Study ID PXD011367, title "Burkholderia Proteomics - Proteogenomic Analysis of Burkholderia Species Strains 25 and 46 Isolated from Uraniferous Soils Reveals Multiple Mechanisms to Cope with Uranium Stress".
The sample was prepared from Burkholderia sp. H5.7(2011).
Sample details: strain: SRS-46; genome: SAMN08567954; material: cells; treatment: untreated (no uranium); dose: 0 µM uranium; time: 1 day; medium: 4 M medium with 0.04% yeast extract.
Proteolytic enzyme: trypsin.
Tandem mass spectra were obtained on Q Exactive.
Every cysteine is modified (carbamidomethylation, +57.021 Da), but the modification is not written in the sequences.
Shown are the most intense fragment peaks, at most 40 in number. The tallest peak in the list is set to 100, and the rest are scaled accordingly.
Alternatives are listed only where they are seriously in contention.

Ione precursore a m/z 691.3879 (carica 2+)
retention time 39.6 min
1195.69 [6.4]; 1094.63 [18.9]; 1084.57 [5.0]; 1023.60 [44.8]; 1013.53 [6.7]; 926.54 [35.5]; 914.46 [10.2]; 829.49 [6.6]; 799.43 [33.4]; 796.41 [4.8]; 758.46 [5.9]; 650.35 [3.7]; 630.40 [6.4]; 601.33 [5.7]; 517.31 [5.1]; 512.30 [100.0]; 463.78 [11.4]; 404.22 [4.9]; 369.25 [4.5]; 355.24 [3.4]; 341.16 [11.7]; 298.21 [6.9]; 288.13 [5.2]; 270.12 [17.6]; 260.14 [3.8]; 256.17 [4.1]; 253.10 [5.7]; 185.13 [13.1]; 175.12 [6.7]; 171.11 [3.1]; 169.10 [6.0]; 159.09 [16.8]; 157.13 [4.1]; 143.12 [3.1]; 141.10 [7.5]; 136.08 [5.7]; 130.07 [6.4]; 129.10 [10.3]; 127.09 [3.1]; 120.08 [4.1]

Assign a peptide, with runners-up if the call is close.
WTAPPAQLLTQR (prob. 0.99)

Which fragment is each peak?
141.10	AP-CO internal
159.09	imm. W
169.10	AP internal
175.12	y1
260.14	a2
270.12	b2-H2O
288.13	b2
341.16	b3-H2O
355.24	QLL internal
404.22	y3
463.78	y8^2
512.30	y9^2
517.31	y4
630.40	y5
758.46	y6
829.49	y7
926.54	y8
1023.60	y9
1094.63	y10
1195.69	y11

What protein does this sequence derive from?
ABC-type transport auxiliary lipoprotein component domain-containing protein (DM43_5712, A0AA89CHN1, Burkholderia cepacia), residues 97 to 108; it is shared, with other genes numbering 21.